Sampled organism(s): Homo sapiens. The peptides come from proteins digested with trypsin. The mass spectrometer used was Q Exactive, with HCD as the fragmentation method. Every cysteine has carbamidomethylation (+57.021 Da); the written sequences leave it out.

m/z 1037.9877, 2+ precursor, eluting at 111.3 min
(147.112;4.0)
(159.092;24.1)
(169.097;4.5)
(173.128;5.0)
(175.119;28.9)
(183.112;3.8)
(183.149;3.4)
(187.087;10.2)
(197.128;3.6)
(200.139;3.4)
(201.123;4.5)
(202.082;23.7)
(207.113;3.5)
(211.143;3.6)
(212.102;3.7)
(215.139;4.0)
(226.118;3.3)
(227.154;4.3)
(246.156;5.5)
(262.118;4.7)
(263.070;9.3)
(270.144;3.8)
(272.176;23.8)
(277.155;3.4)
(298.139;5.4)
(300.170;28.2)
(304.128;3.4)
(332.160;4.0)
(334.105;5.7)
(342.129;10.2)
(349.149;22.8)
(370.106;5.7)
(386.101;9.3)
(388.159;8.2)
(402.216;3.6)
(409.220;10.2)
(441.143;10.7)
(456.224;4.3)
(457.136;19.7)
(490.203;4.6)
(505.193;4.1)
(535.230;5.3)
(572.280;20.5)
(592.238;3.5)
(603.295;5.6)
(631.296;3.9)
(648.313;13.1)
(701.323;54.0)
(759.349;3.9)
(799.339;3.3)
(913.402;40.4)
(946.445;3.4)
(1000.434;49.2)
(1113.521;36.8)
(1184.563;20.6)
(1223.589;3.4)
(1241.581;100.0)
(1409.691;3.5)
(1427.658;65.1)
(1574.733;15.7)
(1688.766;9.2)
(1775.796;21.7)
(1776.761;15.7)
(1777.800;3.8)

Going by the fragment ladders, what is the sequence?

At charge 2+, a precursor m/z of 1037.9877 gives a neutral mass of 2073.961 Da.

y ions: C-terminus first, starting mass water plus a proton (19.018):
y1 175.119: +156.101 = R
y2 246.156: +71.037 = A
y3 409.220: +163.064 = Y
y4 572.280: +163.060 = Y
y5 701.323: +129.043 = E
y7 913.402: +212.079 = perhaps D + P (order unknown)
y8 1000.434: +87.032 = S
y9 1113.521: +113.087 = L/I
y10 1184.563: +71.042 = A
y11 1241.581: +57.018 = G
y12 1427.658: +186.077 = W
y13 1574.733: +147.075 = F
y14 1688.766: +114.033 = N
y15 1775.796: +87.030 = S
What remains between the final y ion and the whole peptide (MH+)? 299.17 = perhaps L/I + W (order unknown)

b series (read from the N-terminus; start 1.007, a proton):
b2 300.170: +299.163 = perhaps L/I + W (order unknown)
b ion 648.313: +348.143 = a gap (residues unknown)

Sequence with mass gaps: {299.163}SNFWGALS{212.079}EYYAR. I and L are not distinguished.

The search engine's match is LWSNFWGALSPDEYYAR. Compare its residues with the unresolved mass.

The gap of 299.163 is LW, calculated 299.163.
The gap of 212.079 is PD, calculated 212.080.
Peptide mass: 2073.958 Da (calculated).

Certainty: very strong
Matched peaks:
imm W: 159.09
int(LS-CO): 173.13
y(1): 175.12
int(LS-H2O): 183.11
int(LS): 201.12
int(SN): 202.08
y(2): 246.16
int(NF): 262.12
a(2): 272.18
b(2): 300.17
int(PDE): 342.13
int(SNF): 349.15
int(WSN): 388.16
y(3): 409.22
int(PDEY): 505.19
int(WSNF): 535.23
y(4): 572.28
b(5): 648.31
y(5): 701.32
y(7): 913.40
y(8): 1000.43
y(9): 1113.52
y(10): 1184.56
y(11): 1241.58
y(12): 1427.66
y(13): 1574.73
y(14): 1688.77
y(15): 1775.80